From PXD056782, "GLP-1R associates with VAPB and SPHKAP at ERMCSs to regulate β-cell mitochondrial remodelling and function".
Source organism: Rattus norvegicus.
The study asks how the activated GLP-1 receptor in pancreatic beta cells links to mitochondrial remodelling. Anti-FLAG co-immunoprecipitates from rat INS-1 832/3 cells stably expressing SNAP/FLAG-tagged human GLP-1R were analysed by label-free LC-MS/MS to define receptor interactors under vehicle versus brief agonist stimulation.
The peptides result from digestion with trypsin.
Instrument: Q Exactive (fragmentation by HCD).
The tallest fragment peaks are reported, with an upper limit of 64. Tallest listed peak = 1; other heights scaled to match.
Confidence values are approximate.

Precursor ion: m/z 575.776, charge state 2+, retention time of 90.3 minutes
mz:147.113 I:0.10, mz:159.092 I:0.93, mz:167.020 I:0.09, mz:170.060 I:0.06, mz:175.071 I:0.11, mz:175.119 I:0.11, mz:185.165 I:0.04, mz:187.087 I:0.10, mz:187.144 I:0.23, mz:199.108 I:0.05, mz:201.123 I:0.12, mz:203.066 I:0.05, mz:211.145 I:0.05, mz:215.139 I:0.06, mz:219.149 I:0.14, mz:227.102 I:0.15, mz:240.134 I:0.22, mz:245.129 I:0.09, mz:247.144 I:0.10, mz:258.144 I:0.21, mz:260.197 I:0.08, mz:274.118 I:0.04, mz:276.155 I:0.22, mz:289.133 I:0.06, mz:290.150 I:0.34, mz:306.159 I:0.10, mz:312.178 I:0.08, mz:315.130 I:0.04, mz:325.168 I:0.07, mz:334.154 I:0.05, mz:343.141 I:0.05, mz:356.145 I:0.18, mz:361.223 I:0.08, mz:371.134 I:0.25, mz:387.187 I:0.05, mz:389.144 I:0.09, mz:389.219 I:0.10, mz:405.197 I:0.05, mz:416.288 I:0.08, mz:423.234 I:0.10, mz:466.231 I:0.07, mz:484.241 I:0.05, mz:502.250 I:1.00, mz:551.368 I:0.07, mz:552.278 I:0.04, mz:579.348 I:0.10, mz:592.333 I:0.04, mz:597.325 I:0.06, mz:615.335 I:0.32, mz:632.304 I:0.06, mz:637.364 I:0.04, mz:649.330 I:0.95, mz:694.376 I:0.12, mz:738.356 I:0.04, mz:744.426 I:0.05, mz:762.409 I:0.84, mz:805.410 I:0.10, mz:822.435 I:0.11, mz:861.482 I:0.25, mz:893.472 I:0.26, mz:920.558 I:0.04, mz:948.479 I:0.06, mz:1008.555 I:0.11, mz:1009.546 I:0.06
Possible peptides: {"DSWFLPEEK": "near certain, 99%"}
Modified residues: none; Formula: C54H75N11O17; Theoretical neutral mass: 1149.5342 Da; Intensity explained: 51%; Backbone bonds with an ion: 7 of 8; Protein: G-protein coupled receptor-associated sorting protein 1 (Gprasp1, Q920R4); Location: 352-360; Precursor neutral mass: 1149.537 Da; Stretches of unproven order: D1-S2
Peak labels: 147.113 -> y1, 276.155 -> y2, 405.197 -> y3, 502.250 -> y4, 615.335 -> y5, 762.409 -> y6, 948.479 -> y7, 203.066 -> b2, 389.144 -> b3, 258.144 -> y2-H2O, 387.187 -> y3-H2O, 484.241 -> y4-H2O, 597.325 -> y5-H2O, 466.231 -> y7-NH3²⁺, 371.134 -> b3-H2O, 175.071 -> a2, 199.108 -> int(PE-CO), 211.145 -> int(LP), 227.102 -> int(PE), 274.118 -> int(SW), 306.159 -> int(WF-CO), 334.154 -> int(WF), 356.145 -> int(PEE), 159.092 -> W immonium